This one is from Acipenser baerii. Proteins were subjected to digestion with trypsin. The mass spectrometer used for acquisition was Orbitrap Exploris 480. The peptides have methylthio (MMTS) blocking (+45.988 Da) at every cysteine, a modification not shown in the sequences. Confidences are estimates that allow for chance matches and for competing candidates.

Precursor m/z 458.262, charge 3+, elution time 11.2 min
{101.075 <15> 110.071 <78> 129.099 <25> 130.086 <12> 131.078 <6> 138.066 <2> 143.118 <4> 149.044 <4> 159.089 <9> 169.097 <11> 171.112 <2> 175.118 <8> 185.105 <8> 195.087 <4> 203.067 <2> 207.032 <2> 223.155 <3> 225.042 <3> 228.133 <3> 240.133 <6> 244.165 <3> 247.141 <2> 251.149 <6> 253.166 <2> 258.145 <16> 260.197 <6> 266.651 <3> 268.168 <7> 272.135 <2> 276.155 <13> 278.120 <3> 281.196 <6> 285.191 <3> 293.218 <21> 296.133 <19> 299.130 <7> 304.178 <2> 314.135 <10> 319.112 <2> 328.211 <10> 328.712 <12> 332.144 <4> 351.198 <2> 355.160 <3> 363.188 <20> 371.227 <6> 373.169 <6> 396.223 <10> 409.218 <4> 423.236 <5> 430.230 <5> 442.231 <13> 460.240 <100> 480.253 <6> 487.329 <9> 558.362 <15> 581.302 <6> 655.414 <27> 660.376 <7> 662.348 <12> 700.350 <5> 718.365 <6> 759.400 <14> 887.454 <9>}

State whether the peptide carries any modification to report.
None.

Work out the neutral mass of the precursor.
1371.764 Da, from (m/z − 1.00728) × 3.

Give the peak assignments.
immonium H at 110.071 | y1-NH3 at 130.086 | y4++ at 244.165 | y2 at 260.197 | internal PAV at 268.168 | b3-H2O at 278.120 | b3 at 296.133 | y6++ at 328.211 | y3-NH3 at 371.227 | internal PAVQ at 396.223 | b4 at 409.218 | internal HLAT at 423.236 | b5 at 480.253 | y4 at 487.329 | y5 at 558.362 | b6 at 581.302 | y6 at 655.414 | b7-H2O at 700.350 | b7 at 718.365

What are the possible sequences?
TGHLATHPAVQLK (confidence 99%)

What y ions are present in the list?
y2, y4, y5 and y6.

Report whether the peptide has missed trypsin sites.
Zero.